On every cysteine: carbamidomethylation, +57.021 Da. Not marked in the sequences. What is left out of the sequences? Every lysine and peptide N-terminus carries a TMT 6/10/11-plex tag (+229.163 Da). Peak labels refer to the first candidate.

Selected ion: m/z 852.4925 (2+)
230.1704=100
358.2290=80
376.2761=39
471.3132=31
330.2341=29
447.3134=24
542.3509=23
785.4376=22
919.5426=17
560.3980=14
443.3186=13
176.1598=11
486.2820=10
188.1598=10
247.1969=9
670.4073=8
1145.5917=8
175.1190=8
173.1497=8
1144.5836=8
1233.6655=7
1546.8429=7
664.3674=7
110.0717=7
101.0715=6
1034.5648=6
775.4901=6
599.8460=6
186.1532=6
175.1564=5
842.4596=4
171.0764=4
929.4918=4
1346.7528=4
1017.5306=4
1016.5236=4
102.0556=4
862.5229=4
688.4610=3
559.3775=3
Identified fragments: 376.2761 [y1 +K], 447.3134 [y2 +A], 560.3980 [y3 +L], 688.4610 [y4 +Q], 775.4901 [y5 +S], 862.5229 [y6 +S], 919.5426 [y7 +G], 1034.5648 [y8 +D], 1233.6655 [y10 +AQ], 1346.7528 [y11 +I], 358.2290 [b1 +Q], 471.3132 [b2 +I], 542.3509 [b3 +A], 670.4073 [b4 +Q], 785.4376 [b5 +D], 842.4596 [b6 +G], 929.4918 [b7 +S], 1016.5236 [b8 +S], 1144.5836 [b9 +Q], 1145.5917 [y9-NH3], 330.2341 [a1], 443.3186 [a2], 101.0715 [imm Q], 230.1704 [tag ion], 1017.5306 [b8 M+1]
Top candidate: QIAQDGSSQLAK, probability 99%
Mods: only the fixed ones | Matched intensity: 82% | Bonds covered: 11 of 11 | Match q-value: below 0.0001 | Source protein: Rab-interacting lysosomal protein (Rilp, Q5ND29) | Protein's organism: Mus musculus

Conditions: Species: Mus musculus. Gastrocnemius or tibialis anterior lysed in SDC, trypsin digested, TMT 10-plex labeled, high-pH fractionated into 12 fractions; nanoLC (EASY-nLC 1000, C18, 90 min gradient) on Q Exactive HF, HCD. Sample details: material: skeletal muscle. Cleaved with trypsin. Instrument for these spectra: Q Exactive HF.